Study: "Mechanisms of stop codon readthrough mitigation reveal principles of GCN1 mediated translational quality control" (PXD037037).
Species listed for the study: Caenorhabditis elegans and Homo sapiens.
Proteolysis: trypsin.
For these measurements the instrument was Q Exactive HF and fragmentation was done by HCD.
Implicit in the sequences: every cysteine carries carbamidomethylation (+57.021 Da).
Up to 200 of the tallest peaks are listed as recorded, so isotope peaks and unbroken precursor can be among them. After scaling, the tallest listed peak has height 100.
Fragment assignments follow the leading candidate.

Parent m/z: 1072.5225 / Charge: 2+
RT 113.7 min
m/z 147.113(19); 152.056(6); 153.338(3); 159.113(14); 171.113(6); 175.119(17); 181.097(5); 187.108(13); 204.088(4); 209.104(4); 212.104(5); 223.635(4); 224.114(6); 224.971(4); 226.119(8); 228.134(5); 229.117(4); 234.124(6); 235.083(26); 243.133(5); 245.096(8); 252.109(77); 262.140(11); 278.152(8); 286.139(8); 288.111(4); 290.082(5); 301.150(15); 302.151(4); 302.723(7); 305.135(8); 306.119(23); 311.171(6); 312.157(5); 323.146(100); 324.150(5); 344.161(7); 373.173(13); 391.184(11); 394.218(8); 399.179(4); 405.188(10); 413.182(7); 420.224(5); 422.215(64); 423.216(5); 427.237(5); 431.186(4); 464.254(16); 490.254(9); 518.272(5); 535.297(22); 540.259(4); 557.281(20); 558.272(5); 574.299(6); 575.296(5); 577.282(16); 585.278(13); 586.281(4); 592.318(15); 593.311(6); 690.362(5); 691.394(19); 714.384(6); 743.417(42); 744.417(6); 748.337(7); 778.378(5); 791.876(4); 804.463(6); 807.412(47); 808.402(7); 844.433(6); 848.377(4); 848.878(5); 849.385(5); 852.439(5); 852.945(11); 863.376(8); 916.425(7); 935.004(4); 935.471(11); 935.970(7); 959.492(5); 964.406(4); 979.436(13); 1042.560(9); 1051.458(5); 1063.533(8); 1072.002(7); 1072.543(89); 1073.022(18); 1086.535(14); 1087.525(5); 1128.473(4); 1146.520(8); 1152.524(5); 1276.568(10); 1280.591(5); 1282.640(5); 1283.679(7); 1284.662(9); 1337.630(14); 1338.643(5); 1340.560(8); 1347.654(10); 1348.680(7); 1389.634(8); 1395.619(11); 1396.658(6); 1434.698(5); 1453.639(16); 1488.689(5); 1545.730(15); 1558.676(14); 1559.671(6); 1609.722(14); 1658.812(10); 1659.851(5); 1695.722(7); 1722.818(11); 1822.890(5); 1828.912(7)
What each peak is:
| m/z | ion |
|---|---|
| 147.113 | y1 |
| 278.152 | y2 |
| 464.254 | y4 |
| 807.412 | y7 |
| 1340.560 | y12 |
| 1453.639 | y13 |
| 1609.722 | y15 |
| 1722.818 | y16 |
| 252.109 | b2 |
| 323.146 | b3 |
| 422.215 | b4 |
| 535.297 | b5 |
| 592.318 | b6 |
| 691.394 | b7 |
| 804.463 | b8 |
| 1337.630 | b13 |
| 1434.698 | b14 |
| 1276.568 | y12-CH4SO |
| 235.083 | b2-NH3 |
| 305.135 | b3-H2O |
| 306.119 | b3-NH3 |
| 405.188 | b4-NH3 |
| 518.272 | b5-NH3 |
| 574.299 | b6-H2O |
| 224.114 | a2 |
| 394.218 | a4 |
| 1063.533 | parent-H2O 2+ |
| 159.113 | VS-CO internal |
| 171.113 | AV internal |
| 187.108 | VS internal |
| 209.104 | HA internal |
| 245.096 | PM[Oxidation] internal |
| 344.161 | PM[Oxidation]V internal |
| 324.150 | b3 isotope |
| 423.216 | b4 isotope |
| 1338.643 | b13 isotope |
Putative peptide: NHAVIGVLSDDTDPM[Oxidation]VSVMK, secure
PTMs: oxidation on M15
Monoisotopic mass: 2143.0289 Da
Error: +0.7 ppm
Intensity explained: 46%
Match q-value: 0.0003
Neutral mass: 2143.030 Da
Residues the ladder does not order: N1-H2, S9-D13, M15-V16, S17-V18